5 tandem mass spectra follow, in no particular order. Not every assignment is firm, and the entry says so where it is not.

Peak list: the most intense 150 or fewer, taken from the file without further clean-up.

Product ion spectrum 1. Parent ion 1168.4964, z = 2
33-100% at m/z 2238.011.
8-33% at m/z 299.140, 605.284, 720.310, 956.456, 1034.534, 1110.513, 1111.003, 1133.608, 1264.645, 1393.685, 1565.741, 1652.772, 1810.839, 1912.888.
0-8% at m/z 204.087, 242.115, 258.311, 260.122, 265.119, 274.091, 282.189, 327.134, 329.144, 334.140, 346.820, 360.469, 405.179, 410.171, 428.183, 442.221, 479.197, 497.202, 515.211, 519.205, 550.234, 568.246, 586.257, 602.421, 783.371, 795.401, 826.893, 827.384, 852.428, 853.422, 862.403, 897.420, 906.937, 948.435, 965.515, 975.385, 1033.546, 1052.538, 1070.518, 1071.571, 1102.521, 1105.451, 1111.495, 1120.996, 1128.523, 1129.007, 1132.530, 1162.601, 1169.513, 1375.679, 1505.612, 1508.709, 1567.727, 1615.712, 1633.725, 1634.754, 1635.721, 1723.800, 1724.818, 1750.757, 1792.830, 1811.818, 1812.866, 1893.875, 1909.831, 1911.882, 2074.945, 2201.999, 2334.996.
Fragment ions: y2 = 282.189 | y3 = 442.221 | y4 = 605.284 | y5 = 720.310 | y6 = 852.428 | y7 = 965.515 | y8 = 1132.530 | y14 = 1750.757 | b2 = 327.134 | b3 = 428.183 | b4 = 515.211 | b5 = 586.257 | y8-H3PO4 = 1034.534 | y9-H3PO4 = 1133.608 | y10-H3PO4 = 1264.645 | y11-H3PO4 = 1393.685 | y12-H3PO4 = 1508.709 | y13-H3PO4 = 1565.741 | y13-H3PO4^2 = 783.371 | y14-H3PO4 = 1652.772 | y14-H3PO4^2 = 826.893 | y15-H3PO4 = 1723.800 | y15-H3PO4^2 = 862.403 | y16-H3PO4 = 1810.839 | y17-H3PO4 = 1911.882 | y17-H3PO4^2 = 956.456 | y18-H3PO4 = 2074.945 | b3-H2O = 410.171 | b4-H2O = 497.202 | b5-H2O = 568.246 | b15-H3PO4 = 1633.725 | a2 = 299.140 | int(YT) = 265.119 | y15-H3PO4 iso1 = 1724.818
Peptide call: YYTSASGDEMVS(+79.97)LK(+4.03)DYC(+57.02)TR(+6.02) (confident, 99%)
Molecular formula: C89[13C]6H141[2H]4N24O38PS2
Calculated mass: 2334.9783 Da
Precursor neutral mass: 2334.978 Da

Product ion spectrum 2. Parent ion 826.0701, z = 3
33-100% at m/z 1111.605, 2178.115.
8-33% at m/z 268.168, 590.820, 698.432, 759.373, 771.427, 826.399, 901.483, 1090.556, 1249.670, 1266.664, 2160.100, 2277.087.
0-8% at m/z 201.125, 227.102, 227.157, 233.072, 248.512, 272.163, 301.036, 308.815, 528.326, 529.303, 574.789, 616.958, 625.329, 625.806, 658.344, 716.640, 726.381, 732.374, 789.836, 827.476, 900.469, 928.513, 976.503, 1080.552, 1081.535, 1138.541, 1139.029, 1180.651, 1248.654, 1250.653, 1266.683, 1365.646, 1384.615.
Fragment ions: y2 = 268.168 | y4 = 528.326 | y6 = 698.432 | y8 = 928.513 | y19^2 = 1138.541 | b2 = 201.125 | b11 = 1266.664 | y17-H3PO4^2 = 976.503 | y19-H3PO4 = 2178.115 | b11-H2O = 1248.654 | b11-NH3^2 = 625.329
Peptide call: SLPELDR(+6.02)DK(+4.03)SDS(+79.97)DTEGLLFSR(+6.02) (leaning, 75%); alternatively SLPELDR(+6.02)DK(+4.03)S(+79.97)DSDTEGLLFSR(+6.02) (doubtful, 10%)
Precursor neutral mass: 2475.188 Da

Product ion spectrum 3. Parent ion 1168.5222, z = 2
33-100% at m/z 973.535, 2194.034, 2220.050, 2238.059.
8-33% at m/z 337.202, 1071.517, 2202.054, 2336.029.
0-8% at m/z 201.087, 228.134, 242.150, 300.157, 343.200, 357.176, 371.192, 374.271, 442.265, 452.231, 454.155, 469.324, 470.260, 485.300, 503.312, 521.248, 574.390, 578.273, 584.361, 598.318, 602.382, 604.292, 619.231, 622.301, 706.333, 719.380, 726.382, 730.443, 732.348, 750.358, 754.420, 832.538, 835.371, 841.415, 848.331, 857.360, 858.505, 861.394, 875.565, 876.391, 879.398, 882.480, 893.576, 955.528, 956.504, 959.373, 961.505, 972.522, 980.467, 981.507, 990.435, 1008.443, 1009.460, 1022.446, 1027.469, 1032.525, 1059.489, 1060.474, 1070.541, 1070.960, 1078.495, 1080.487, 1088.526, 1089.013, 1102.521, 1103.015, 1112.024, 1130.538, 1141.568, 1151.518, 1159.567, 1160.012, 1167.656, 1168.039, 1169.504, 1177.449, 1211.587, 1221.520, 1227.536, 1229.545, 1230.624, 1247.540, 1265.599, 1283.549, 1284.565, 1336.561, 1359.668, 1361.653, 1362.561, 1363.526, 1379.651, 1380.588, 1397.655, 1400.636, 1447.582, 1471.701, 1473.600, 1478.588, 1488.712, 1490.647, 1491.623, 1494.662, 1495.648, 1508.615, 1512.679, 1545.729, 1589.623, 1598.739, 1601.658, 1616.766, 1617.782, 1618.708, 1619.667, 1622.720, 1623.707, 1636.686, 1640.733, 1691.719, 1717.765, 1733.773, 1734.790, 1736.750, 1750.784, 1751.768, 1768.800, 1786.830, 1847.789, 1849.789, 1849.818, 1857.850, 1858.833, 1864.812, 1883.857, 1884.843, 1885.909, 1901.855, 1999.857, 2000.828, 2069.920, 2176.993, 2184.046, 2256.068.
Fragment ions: y4 = 469.324 | y5 = 584.361 | y9 = 980.467 | y14 = 1495.648 | b3 = 242.150 | b4 = 371.192 | b5 = 470.260 | b6 = 598.318 | b7 = 726.382 | b8 = 841.415 | b10 = 1027.469 | b12 = 1227.536 | y7-H3PO4 = 754.420 | y7-NH3 = 835.371 | y9-H3PO4 = 882.480 | y11-NH3 = 1221.520 | y12-H3PO4 = 1211.587 | y14-H3PO4 = 1397.655 | y15-H3PO4 = 1512.679 | y16-H3PO4 = 1640.733 | y17-H3PO4 = 1768.800 | y17-NH3 = 1849.789 | b10-H2O = 1009.460 | b11-H2O = 1080.487 | a4 = 343.200 | a5 = 442.265 | parent-NH3^2 = 1160.012
Peptide call: GLAEVQQDGEAEEGATS(+79.97)DGEK(+4.03)K(+4.03) (tentative, 60%); alternatively GLAEVQQDGEAEEGAT(+79.97)SDGEK(+4.03)K(+4.03) (doubtful, 15%)
Precursor neutral mass: 2335.030 Da

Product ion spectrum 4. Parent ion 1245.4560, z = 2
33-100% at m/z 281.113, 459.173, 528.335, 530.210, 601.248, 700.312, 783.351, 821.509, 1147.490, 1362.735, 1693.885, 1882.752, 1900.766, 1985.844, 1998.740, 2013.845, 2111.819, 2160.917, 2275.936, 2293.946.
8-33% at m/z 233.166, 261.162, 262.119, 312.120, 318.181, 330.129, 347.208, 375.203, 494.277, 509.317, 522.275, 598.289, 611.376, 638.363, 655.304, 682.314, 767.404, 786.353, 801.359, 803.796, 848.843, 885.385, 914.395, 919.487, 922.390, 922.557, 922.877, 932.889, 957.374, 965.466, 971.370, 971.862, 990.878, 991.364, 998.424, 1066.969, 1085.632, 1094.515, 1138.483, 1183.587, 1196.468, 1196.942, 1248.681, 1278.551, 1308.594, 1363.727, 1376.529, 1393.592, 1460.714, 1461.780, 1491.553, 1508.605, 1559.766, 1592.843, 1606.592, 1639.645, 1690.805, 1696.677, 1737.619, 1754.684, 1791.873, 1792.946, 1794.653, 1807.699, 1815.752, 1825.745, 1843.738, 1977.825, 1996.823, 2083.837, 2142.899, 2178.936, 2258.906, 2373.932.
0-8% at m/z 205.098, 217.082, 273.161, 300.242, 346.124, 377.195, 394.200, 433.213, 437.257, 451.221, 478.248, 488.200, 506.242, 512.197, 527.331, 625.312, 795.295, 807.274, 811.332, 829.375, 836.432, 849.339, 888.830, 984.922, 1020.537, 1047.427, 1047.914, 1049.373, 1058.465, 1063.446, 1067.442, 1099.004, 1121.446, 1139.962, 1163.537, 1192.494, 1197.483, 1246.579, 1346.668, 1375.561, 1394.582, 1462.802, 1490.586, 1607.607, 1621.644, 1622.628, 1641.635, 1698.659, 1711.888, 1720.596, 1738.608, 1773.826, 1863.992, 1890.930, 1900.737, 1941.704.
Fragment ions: y2 = 281.113 | y3 = 394.200 | y4 = 451.221 | y5 = 598.289 | y6 = 655.304 | y7 = 786.353 | b3 = 377.195 | b4 = 509.317 | b5 = 638.363 | b6 = 767.404 | b8 = 1063.446 | b9 = 1192.494 | y4-H2O = 433.213 | b7-H3PO4 = 836.432 | b8-H3PO4 = 965.466 | b9-H3PO4 = 1094.515 | b11-H3PO4 = 1376.529 | b12-H3PO4 = 1491.553 | b13-H3PO4 = 1606.592 | b13-H3PO4^2 = 803.796 | b14-H3PO4 = 1737.619 | b15-H3PO4 = 1794.653 | b16-H3PO4 = 1941.704 | b16-H3PO4^2 = 971.370 | b17-H3PO4 = 1998.740 | b18-H3PO4 = 2111.819 | b19-H3PO4 = 2258.906 | a2 = 217.082 | parent-H3PO4^2 = 1196.468 | b13-H3PO4 iso1 = 1607.607 | b14-H3PO4 iso1 = 1738.608
Peptide call: DEK(+4.03)K(+4.03)EES(+79.97)EES(+79.97)DDDMGFGLFD (confident, 99%)
Molecular formula: C96H134[2H]8N22O49P2S
Calculated mass: 2488.8994 Da
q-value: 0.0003
Precursor neutral mass: 2488.897 Da

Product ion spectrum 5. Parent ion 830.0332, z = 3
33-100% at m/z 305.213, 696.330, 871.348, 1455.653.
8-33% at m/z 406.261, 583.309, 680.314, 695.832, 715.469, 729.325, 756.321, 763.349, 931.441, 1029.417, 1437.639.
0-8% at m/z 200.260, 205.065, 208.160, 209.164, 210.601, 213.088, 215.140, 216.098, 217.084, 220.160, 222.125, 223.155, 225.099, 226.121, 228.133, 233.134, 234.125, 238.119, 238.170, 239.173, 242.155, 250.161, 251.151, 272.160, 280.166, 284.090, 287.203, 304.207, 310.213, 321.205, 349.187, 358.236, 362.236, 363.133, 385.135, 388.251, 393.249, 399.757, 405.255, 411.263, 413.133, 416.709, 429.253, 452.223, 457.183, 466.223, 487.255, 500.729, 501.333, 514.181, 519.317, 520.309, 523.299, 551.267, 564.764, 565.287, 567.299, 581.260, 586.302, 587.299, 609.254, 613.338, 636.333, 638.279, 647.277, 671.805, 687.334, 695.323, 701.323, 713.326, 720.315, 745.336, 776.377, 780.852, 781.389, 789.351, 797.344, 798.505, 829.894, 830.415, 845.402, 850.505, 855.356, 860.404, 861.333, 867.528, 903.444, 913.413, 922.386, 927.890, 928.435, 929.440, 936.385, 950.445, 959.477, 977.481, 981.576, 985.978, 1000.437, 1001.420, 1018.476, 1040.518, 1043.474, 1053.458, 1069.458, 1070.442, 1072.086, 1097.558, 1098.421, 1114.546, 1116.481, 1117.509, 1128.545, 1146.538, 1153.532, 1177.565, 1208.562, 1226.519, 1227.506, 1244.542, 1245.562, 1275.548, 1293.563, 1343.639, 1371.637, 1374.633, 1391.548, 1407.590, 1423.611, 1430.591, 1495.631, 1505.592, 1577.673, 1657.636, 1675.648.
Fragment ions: y2 = 208.160 | y3 = 305.213 | y4 = 406.261 | y7 = 715.469 | y7^2 = 358.236 | y11 = 1097.558 | b2 = 250.161 | b4 = 551.267 | b5 = 680.314 | b6 = 861.333 | b8 = 1029.417 | b11 = 1391.548 | b13 = 1505.592 | y3-H2O = 287.203 | y4-H2O = 388.251 | y5-H2O = 501.333 | y8-H3PO4 = 798.505 | y8-H3PO4^2 = 399.757 | b2-NH3 = 233.134 | b6-H3PO4 = 763.349 | b7-H3PO4 = 860.404 | b8-H3PO4 = 931.441 | b8-H3PO4^2 = 466.223 | b9-H3PO4 = 1018.476 | b10-H3PO4 = 1146.538 | b11-H3PO4 = 1293.563 | b15-H3PO4 = 1675.648 | b17-H3PO4^2 = 936.385 | a8 = 1001.420 | int(PVL) = 310.213 | int(SQM(+15.99)) = 363.133 | int(PVLT) = 411.263 | y2 iso1 = 209.164
Peptide call: SR(+6.02)WDET(+79.97)PASQM(+15.99)GGST(+79.97)PVLTPGK(+4.03) (leaning, 70%); alternatively SR(+6.02)WDET(+79.97)PASQM(+15.99)GGS(+79.97)TPVLTPGK(+4.03) (doubtful, 30%)
Precursor neutral mass: 2487.078 Da

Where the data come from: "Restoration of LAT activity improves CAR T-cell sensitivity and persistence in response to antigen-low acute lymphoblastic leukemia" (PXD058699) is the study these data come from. Source species: Homo sapiens. The sample was digested using trypsin. Acquired on Q Exactive HF-X. Peaks come from MaxQuant's processed lists, in which most multiply charged fragments are given as 1+.